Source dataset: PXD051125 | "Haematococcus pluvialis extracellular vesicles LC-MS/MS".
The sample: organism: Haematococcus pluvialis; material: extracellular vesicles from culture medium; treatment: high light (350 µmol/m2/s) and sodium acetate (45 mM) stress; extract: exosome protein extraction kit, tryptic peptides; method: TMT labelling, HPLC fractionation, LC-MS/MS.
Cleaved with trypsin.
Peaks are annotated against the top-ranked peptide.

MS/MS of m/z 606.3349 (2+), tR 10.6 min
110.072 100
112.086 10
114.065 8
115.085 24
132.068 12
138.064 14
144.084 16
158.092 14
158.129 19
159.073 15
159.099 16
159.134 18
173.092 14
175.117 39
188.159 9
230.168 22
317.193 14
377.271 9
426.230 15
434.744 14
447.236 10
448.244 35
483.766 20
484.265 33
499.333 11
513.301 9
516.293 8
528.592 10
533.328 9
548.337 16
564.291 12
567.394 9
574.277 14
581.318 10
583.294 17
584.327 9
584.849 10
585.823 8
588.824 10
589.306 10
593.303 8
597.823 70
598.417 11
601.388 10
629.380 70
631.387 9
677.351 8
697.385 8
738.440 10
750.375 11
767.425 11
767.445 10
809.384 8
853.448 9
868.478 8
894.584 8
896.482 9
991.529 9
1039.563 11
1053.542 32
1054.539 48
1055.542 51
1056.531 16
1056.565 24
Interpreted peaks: 175.117 (y1 +R) | 317.193 (y3 +AA) | 583.294 (y5 +HE) | 767.425 (y7 +AL) | 868.478 (y8 +T) | 434.744 (y8^2) | 516.293 (b4) | 629.380 (b5 +L) | 448.244 (b7^2 +HE) | 483.766 (b8^2 +A) | 158.092 (y1-17) | 750.375 (y7-17) | 426.230 (y8-17^2) | 601.388 (a5) | 597.823 (prec-17^2) | 110.072 (Imm-H) | 112.086 (Imm-R-17) | 230.168 (intact tag)
Peptide: [+229.1629]-GGTALHEAAR (secure, 99%)
Molecular formula: C48[13C]4H87N16[15N]O16
Matched intensity: 43%
Bonds covered: 7 of 9
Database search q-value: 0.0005
Measured neutral mass: 1210.655 Da